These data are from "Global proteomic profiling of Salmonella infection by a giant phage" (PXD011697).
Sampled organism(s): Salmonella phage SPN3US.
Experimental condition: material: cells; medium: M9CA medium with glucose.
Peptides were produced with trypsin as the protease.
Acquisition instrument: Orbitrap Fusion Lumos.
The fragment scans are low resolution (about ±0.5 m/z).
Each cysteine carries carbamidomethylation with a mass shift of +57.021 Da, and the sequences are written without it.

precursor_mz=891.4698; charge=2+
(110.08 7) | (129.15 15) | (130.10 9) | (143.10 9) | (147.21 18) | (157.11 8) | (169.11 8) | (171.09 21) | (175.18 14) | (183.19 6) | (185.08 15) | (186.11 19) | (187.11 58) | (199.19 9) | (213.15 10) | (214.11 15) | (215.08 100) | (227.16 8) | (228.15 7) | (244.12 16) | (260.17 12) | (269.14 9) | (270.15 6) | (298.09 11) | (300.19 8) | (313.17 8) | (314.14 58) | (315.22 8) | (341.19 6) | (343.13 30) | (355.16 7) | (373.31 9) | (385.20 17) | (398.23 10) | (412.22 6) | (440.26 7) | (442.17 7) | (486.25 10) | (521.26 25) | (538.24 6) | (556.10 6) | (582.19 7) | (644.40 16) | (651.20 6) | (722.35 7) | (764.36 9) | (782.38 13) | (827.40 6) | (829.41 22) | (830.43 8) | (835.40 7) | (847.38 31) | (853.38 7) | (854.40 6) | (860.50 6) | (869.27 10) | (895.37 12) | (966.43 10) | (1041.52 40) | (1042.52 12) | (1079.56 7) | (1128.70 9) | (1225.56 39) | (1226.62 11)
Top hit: N(deam)VVAGDPSPDGQGTLLIK
Confidence in the match: 98%
Also possible: n/a
Modified residues: deamidation on N1
Theoretical neutral mass: 1780.9207 Da
Order not fixed by the main ion series: N1-V2, P9-D10, G11-Q12, G13-T14
Peak assignments: 215.08 = b2; 187.11 = a2; 314.14 = b3; 1041.52 = y10; 1225.56 = y12; 521.26 = y10^2+; 829.41 = y8; 147.21 = y1; 385.20 = b4; 644.40 = y6; 129.15 = y1-H2O; 260.17 = y2; 1042.52 = y10 isotope; 1226.62 = y12 isotope; 486.25 = y4; 1128.70 = y11; 373.31 = y3; 830.43 = y8 isotope; 442.17 = b5; 355.16 = y3-H2O